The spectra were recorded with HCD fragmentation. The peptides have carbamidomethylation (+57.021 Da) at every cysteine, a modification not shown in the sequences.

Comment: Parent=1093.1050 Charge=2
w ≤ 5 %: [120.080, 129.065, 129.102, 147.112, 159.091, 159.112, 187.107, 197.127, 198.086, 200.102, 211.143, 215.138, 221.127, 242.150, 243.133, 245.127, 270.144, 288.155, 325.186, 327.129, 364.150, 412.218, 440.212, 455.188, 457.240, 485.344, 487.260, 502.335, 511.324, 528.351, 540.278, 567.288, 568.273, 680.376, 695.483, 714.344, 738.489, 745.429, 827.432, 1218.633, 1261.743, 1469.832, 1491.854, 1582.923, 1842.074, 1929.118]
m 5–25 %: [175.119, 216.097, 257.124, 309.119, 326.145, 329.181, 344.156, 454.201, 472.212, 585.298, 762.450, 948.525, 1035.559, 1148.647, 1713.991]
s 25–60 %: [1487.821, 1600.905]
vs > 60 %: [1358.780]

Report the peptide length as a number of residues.
Residues: 19.

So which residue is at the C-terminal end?
It is arginine (R).

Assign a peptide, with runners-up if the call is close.
* GAQSQILEPLLSWPYTLLR	very high

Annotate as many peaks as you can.
mz,ion
129.065,b2
159.091,imm. W
175.119,y1
197.127,TL-H2O internal
198.086,QS-H2O internal
200.102,AQ internal
211.143,PL internal
215.138,TL internal
216.097,QS internal
242.150,QI internal
243.133,LE internal
257.124,b3
326.145,b4-H2O
327.129,b4-NH3
329.181,SQI internal
344.156,b4
454.201,b5-H2O
455.188,b5-NH3
457.240,QSQI internal
472.212,b5
502.335,y4
567.288,b6-H2O
568.273,b6-NH3
585.298,b6
680.376,b7-H2O
745.429,y6-NH3
762.450,y6
827.432,b8
948.525,y7
1035.559,y8
1148.647,y9
1358.780,y11
1487.821,y12
1600.905,y13
1713.991,y14

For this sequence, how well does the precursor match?
Against the calculated m/z of 1093.1044, the error is +0.5 ppm.